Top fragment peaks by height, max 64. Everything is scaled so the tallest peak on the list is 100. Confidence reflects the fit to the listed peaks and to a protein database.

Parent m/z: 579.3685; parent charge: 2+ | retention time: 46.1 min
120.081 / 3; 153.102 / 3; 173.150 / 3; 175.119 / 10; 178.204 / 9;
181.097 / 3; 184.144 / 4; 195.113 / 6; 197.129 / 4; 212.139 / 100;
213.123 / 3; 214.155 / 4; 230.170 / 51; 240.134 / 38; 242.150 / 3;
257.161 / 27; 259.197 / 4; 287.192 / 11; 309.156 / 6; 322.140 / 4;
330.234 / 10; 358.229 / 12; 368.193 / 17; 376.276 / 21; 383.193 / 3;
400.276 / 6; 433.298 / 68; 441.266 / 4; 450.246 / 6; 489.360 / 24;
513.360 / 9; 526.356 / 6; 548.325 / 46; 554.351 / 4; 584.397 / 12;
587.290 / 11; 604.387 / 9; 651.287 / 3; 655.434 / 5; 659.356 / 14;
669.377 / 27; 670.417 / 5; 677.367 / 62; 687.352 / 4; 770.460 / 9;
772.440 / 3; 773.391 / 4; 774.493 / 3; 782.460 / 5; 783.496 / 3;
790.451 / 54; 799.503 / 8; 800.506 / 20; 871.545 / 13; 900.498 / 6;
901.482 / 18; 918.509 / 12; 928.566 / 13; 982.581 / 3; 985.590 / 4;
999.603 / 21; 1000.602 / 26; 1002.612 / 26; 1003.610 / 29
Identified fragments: 376.28 -> y1+ | 489.36 -> y2+ | 604.39 -> y3+ | 774.49 -> y5+ | 871.55 -> y6+ | 287.19 -> b1+ | 441.27 -> b3+ | 554.35 -> b4+ | 669.38 -> b5+ | 782.46 -> b6+ | 259.20 -> a1+ | 526.36 -> a4+ | 230.17 -> cleaved tag
Sequence: (+229.16)-GPGIDIK(+229.16)
Match probability: 90%
Modified residues: a TMT 6/10/11-plex tag on the N-terminus and a TMT 6/10/11-plex tag on K7; Calculated mass: 1156.7222 Da; Precursor error: +0.3 ppm; Backbone bonds with an ion: 6 of 6; Protein: AHNAK nucleoprotein (Ahnak, E9Q616); Protein positions: 4194-4200; Protein's organism: Mus musculus; Observed mass: 1156.722 Da; Residues the ladder does not order: none

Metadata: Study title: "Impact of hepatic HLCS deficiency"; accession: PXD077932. Source species: Mus musculus. Protease: trypsin. Measured on Orbitrap Fusion Lumos (HCD).